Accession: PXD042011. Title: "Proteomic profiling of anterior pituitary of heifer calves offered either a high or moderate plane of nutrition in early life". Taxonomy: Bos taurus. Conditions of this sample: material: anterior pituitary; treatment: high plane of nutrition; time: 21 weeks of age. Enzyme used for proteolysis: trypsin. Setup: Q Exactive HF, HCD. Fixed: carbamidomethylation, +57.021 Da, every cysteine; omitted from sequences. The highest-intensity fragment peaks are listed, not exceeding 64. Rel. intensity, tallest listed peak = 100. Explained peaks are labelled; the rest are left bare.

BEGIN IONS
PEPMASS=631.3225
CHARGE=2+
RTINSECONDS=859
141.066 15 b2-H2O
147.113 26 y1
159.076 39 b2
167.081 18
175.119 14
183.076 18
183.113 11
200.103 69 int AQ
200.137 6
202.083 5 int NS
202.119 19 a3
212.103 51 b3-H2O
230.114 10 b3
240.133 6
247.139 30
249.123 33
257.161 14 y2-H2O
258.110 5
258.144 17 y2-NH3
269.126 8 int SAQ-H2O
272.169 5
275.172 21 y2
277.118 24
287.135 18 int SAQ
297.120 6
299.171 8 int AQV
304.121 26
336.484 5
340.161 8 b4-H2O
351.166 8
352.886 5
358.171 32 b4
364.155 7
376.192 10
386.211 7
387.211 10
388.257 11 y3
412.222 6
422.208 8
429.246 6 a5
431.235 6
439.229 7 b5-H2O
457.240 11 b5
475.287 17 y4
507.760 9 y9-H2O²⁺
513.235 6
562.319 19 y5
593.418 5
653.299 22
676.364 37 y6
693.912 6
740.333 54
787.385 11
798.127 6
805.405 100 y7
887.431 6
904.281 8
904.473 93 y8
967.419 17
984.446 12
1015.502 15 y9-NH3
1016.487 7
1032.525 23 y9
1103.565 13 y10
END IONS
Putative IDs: {"ASAQVENSSLQK": "confident"}
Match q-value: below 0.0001
Protein match: Thymocyte nuclear protein 1 (THYN1, A0AAA9TG00)
Position in protein: 32-43
Observed mass: 1260.630 Da